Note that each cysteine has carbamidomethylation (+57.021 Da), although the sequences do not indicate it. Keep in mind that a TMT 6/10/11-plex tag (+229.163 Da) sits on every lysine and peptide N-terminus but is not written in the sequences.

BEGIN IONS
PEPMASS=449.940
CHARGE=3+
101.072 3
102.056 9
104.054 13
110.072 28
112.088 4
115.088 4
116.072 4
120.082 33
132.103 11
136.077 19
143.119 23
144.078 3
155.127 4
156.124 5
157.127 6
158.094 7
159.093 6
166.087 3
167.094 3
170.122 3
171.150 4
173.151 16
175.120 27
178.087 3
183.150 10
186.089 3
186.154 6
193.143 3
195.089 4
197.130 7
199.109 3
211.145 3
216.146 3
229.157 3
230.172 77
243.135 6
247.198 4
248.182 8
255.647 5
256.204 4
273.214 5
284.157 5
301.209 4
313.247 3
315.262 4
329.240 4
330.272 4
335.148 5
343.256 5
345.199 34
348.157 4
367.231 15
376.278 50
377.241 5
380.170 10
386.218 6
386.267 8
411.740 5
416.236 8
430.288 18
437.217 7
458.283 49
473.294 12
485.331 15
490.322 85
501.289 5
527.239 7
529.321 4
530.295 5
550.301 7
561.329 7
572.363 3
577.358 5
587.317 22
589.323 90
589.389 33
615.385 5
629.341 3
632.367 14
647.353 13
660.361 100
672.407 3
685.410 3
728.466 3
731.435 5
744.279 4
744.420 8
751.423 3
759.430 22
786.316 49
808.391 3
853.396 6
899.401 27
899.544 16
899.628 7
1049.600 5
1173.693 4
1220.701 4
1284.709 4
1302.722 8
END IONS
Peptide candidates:
* DIMAVVNK - 99%
Modifications: only the fixed ones; Theoretical neutral mass: 1346.7998 Da; Cleavages seen: 7 of 7; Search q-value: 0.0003; Protein match: Co-chaperonin GroES (groES, Q0KDR8); Protein's organism: Cupriavidus necator; Specificity: one end was not made by the enzyme; Residues whose order the peaks leave open: none
Assigned peaks:
ion	m/z
b4+	660.361
b3+	589.323
y2+	490.322
cleaved tag	230.172
y1+	376.278
b2+	458.283
b1+	345.199
y3+	589.389
b5+	759.430
a2+	430.288
a4+	632.367
immonium M	104.054
y2-NH3+	473.294
a3+	561.329
a5+	731.435
y3-NH3+	572.363

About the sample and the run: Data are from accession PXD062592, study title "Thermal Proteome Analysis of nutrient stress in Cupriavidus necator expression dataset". The sample comes from Cupriavidus necator H16. Experimental condition: strain: H16; material: cells. Protein digestion was performed with trypsin. MS used: Q Exactive. Fragment peaks have been charge-reduced to 1+ wherever their charge could be determined.